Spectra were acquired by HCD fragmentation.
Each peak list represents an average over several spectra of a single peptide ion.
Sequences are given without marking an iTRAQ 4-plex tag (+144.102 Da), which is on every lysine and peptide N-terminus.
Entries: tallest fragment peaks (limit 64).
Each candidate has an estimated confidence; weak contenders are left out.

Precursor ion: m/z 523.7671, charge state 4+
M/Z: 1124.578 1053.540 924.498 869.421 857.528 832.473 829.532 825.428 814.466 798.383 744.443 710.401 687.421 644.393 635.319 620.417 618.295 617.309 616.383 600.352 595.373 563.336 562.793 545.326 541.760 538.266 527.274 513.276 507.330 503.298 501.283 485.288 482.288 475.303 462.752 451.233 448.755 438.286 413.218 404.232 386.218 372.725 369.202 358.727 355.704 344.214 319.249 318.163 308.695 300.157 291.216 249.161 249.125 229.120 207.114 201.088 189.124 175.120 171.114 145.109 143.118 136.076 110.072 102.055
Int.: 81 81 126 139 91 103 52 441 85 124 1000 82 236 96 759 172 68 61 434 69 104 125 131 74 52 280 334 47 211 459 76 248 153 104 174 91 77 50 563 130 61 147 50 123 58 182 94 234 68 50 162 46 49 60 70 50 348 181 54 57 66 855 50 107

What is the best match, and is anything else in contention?
HSLIDDVEAVAYPSFER
Est. probability: 99%

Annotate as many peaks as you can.
E immonium 102.06, H immonium 110.07, Y immonium 136.08, int AV-CO 143.12, cleaved tag 145.11, int AV 171.11, y1 175.12, int EA 201.09, int ID 229.12, int VEA 300.16, y5²⁺ 318.16, b5²⁺ 355.70, b2 369.20, b6²⁺ 413.22, y3 451.23, b7²⁺ 462.75, b3 482.29, b8²⁺ 527.27, y4 538.27, b9²⁺ 562.79, b4 595.37, y5-H2O 617.31, y5-NH3 618.30, y5 635.32, b5 710.40, y6 798.38, b6 825.43, y7 869.42, b7 924.50, b8 1053.54, b9 1124.58

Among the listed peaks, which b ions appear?
b2, b3, b4, b5, b6, b7, b8 and b9.